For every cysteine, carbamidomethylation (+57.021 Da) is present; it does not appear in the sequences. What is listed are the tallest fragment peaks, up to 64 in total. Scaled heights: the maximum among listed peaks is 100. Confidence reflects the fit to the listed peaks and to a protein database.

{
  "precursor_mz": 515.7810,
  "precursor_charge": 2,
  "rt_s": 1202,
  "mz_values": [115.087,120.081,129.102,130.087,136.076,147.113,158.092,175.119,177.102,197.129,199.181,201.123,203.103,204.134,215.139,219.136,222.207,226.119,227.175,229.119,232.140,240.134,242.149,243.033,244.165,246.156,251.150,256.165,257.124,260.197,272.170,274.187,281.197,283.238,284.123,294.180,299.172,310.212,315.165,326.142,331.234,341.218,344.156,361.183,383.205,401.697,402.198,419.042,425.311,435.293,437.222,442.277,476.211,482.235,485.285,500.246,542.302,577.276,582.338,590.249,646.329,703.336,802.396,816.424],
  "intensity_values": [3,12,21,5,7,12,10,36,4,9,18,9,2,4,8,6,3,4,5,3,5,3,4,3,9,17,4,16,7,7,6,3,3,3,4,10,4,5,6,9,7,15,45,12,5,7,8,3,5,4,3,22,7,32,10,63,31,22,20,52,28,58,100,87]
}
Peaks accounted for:
  816.424 y7
  703.336 y6
  590.249 y5
  344.156 y3-NH3
  175.119 y1
  246.156 y2
  341.218 LIN internal
  361.183 y3
  158.092 y1-NH3
  197.129 b2-H2O
  215.139 b2
  476.211 y4
  310.212 b3-H2O
Putative IDs: {"LTLINDDAR": "firm"}
Molecular formula: C43H75N13O16; Theoretical neutral mass: 1029.5455 Da; Precursor error: +1.9 ppm; Bond coverage: 7 of 8; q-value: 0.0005; Neutral mass: 1029.547 Da; Residues the ladder does not order: L1-T2

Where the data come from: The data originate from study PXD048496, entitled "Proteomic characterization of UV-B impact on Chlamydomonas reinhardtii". The sample derives from Chlamydomonas reinhardtii. Conditions of this sample: material: cells, membrane-enriched pellet; treatment: UV-B; time: 16 h; medium: High Salt Medium. Protein digestion was performed with trypsin. Instrument: Q Exactive HF.